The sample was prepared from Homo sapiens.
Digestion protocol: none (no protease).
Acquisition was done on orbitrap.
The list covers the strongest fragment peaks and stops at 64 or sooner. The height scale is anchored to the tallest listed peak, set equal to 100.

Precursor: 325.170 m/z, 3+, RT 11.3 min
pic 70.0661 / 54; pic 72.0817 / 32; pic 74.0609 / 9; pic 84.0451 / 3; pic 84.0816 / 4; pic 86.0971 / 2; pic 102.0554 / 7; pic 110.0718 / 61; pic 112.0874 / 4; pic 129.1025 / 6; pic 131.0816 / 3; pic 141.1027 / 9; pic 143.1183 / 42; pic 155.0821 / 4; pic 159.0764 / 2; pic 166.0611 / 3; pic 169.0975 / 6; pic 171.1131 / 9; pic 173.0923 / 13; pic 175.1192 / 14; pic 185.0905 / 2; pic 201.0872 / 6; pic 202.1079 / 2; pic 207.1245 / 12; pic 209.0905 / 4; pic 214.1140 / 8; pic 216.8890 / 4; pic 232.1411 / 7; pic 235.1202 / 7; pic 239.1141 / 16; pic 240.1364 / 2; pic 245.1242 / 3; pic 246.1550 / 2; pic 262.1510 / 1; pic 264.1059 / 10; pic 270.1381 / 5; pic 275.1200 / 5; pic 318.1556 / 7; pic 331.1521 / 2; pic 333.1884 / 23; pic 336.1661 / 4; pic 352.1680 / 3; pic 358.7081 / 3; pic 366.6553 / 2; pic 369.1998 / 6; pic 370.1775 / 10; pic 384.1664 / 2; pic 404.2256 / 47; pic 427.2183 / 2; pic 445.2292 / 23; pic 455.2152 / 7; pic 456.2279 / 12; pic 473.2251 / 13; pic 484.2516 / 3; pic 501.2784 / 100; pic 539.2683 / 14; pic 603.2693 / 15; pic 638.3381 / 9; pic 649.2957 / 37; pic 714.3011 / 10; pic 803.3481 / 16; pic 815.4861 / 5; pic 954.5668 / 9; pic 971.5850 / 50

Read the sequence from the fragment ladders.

Precursor neutral mass is 972.488 Da (m/z 325.170, charge state 3+).

y series read C-terminus first; origin at water plus a proton (19.018):
y1 175.1192: +156.1014 = R
y2 262.1510: +87.0318 = S
y3 333.1884: +71.0374 = A
y4 404.2256: +71.0372 = A
y5 501.2784: +97.0528 = P
y6 638.3381: +137.0597 = H
Last y ion to whole peptide (MH+): 335.16 = residues left unassigned

The b ladder begins at 1.007 (a proton) and is read from the N-terminus:
b2 239.1141: +238.1068 = perhaps H + T (order unknown)
b3 336.1661: +97.0520 = P
b4 473.2251: +137.0590 = H

Sequence with mass gaps: <gap 238.1068>PHPAASR.

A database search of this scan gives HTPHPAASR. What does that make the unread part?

- HT: calculated 238.107, observed 238.1068
Peptide mass: 972.489 Da (calculated).

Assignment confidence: almost certain
Fragment annotation:
mz,ion
501.2784,y5
110.0718,H immonium
70.0661,P immonium
404.2256,y4
445.2292,a4
333.1884,y3
239.1141,b2
175.1192,y1
473.2251,b4
207.1245,int. PH-CO
141.1027,int. PA-CO
638.3381,y6
74.0609,T immonium
235.1202,int. PH
455.2152,b4-H2O
318.1556,b3-H2O
169.0975,int. PA
112.0874,R-NH3 immonium
336.1661,b3
131.0816,int. AS-CO
245.1242,y2-NH3
484.2516,y5-NH3
159.0764,int. AS
240.1364,int. PAA
262.1510,y2